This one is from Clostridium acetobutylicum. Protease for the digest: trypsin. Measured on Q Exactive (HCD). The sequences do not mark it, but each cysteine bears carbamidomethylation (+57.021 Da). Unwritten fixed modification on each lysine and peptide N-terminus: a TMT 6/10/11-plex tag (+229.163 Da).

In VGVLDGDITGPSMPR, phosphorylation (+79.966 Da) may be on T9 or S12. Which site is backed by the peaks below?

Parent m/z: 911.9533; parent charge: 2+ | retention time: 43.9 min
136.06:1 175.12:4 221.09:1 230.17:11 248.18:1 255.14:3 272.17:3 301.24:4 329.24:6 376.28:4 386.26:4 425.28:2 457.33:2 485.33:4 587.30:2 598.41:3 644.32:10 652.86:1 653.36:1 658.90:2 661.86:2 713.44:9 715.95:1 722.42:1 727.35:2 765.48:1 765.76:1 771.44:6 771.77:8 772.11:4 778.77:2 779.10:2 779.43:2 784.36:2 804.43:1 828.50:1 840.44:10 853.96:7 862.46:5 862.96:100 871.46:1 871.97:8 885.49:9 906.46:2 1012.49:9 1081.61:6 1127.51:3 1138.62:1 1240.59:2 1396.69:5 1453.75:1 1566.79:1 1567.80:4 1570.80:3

Supporting ion data: y5+ at 587.30 and y6+ at 644.32. Fit: T9, not S12. Site assignment: T9 (VGVLDGDIT[Phospho]GPSMPR).

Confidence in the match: 0.99
Peak annotations:
m/z 175.12: y1+
m/z 230.17: cleaved tag
m/z 255.14: y2-NH3+
m/z 272.17: y2+
m/z 301.24: a1+
m/z 329.24: b1+
m/z 386.26: b2+
m/z 457.33: a3+
m/z 485.33: b3+
m/z 587.30: y5+
m/z 598.41: b4+
m/z 644.32: y6+
m/z 713.44: b5+
m/z 727.35: y7-H3PO4+
m/z 840.44: y8-H3PO4+
m/z 862.96: precursor-H3PO4++
m/z 885.49: b7+
m/z 1012.49: y10-H3PO4+
m/z 1081.61: b9-H3PO4+
m/z 1127.51: y11-H3PO4+
m/z 1138.62: b10-H3PO4+
m/z 1240.59: y12-H3PO4+
m/z 1396.69: y14-H3PO4+
m/z 1453.75: b13-H3PO4+